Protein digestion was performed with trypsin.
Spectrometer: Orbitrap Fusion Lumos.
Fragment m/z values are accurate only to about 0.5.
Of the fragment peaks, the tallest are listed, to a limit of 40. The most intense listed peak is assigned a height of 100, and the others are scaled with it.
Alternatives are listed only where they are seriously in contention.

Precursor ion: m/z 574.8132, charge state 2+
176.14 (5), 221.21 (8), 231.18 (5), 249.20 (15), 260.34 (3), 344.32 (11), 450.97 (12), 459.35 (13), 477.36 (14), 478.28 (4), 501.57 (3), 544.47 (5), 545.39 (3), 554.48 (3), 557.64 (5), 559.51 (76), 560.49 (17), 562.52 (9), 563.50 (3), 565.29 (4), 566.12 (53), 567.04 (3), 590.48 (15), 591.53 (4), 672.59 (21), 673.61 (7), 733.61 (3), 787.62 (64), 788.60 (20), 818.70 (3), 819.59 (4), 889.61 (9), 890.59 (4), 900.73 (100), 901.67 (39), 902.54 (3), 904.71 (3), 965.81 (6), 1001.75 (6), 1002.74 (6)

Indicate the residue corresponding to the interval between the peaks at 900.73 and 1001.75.
Difference 101.02, in line with threonine (T) (residue mass 101.05).

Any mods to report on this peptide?
No, there is none to report.

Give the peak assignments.
260.34 = y2; 559.51 = y5; 672.59 = y6; 787.62 = y7; 900.73 = y8; 450.97 = y8 2+; 1001.75 = y9; 501.57 = y9 2+; 249.20 = b2; 477.36 = b4; 590.48 = b5; 889.61 = b8; 1002.74 = b9; 231.18 = b2-H2O; 344.32 = b3-H2O; 459.35 = b4-H2O; 221.21 = a2; 562.52 = a5; 566.12 = precursor-H2O 2+; 478.28 = b4 iso1; 560.49 = y5 iso1; 591.53 = b5 iso1; 673.61 = y6 iso1; 788.60 = y7 iso1; 890.59 = b8 iso1; 901.67 = y8 iso1

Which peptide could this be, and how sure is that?
FTIDIPSDIK - secure, 99%

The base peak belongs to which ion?
For m/z 900.73, the assignment is y8: the last 8 residues (IDIPSDIK), charge 1+.